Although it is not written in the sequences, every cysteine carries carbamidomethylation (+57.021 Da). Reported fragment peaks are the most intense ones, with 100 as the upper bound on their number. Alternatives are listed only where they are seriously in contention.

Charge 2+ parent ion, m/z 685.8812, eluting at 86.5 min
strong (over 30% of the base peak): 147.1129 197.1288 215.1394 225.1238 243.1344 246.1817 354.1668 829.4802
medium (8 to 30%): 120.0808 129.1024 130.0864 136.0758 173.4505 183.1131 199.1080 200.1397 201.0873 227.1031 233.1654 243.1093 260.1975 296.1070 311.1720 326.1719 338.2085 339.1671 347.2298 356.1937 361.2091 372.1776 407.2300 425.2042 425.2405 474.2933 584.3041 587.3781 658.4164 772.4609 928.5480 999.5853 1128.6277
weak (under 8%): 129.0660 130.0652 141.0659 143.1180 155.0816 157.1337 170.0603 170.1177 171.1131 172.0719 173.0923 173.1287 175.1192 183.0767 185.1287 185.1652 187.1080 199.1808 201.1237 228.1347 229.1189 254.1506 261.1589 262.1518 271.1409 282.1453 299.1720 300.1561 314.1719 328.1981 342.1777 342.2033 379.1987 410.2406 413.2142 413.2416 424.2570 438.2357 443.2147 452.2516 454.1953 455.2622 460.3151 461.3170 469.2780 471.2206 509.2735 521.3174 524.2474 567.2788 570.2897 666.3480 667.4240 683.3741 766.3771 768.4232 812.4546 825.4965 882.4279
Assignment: ELEAVGNALIDVK, near certain, 99%
Modifications: none; Elemental formula: C60H103N15O21; Precursor error: +1.9 ppm; Matched intensity: 64%; Bonds covered: 11 of 12; From protein: Electron transfer flavoprotein alpha-subunit (FN1533, Q8RIN8); Position in protein: 71-83
Peak annotations: y1-H2O at 129.10, y1-NH3 at 130.09, AV-CO internal at 143.12, y1 at 147.11, AL-CO internal at 157.13, AV internal at 171.11, GN internal at 172.07, EA-CO internal at 173.09, EA-H2O internal at 183.08, AL internal at 185.13, EA internal at 201.09, ID-CO internal at 201.12, a2 at 215.14, b2-H2O at 225.12, AVG internal at 228.13, ID internal at 229.12, GNA internal at 243.11, b2 at 243.13, y2 at 246.18, VGN internal at 271.14, EAV-H2O internal at 282.15, NAL internal at 299.17, EAV internal at 300.16, LEA internal at 314.17, AVGN internal at 342.18, LID internal at 342.20, b3-H2O at 354.17, GNAL internal at 356.19, y3 at 361.21, b3 at 372.18, LEAV internal at 413.24, b4-H2O at 425.20, b4 at 443.21, y4 at 474.29, y5 at 587.38, y6 at 658.42, b8-H2O at 766.38, y7 at 772.46, y8-NH3 at 812.45, y8 at 829.48, y9 at 928.55, y10 at 999.59, y11 at 1128.63

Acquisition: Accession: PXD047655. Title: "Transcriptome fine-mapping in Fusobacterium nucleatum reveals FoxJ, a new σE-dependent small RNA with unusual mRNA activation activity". Sample origin: Fusobacterium nucleatum subsp. nucleatum ATCC 23726. Sample details: strain: ATCC 23726; material: cells; genome: NZ_CP028109.1. Digestion protease: trypsin. Acquired on Orbitrap Fusion with HCD.